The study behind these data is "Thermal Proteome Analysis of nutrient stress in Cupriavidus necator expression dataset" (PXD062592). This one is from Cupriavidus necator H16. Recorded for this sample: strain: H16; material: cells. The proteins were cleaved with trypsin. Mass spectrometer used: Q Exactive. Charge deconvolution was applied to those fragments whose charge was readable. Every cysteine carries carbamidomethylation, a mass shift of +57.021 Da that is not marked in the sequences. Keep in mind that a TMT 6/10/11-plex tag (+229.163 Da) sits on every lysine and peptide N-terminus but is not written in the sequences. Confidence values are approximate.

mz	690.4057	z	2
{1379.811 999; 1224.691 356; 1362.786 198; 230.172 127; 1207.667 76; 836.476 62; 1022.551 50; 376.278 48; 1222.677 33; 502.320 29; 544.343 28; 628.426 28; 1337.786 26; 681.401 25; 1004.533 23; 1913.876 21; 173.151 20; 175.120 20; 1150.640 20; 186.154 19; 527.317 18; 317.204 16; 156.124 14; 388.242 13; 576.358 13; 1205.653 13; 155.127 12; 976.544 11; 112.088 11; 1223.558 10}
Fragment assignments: 376.28: y1, 576.36: y3, 836.48: y5, 317.20: b1, 388.24: b2, 544.34: b3, 1004.53: b7, 527.32: b3-NH3, 976.54: a7, 681.40: prec-H2O 2+, 1379.81: prec, 112.09: imm. R-NH3, 230.17: whole tag
Candidate: SARPYAEK [90%]
Share of listed intensity explained: 60% | Bonds covered: 5 of 7 | Source protein: ATP synthase gamma chain (atpG, Q0K5M6) | Residues: 41-48 | Organism: Cupriavidus necator | Measured neutral mass: 1378.797 Da | Residues whose order the peaks leave open: P4-Y5, A6-E7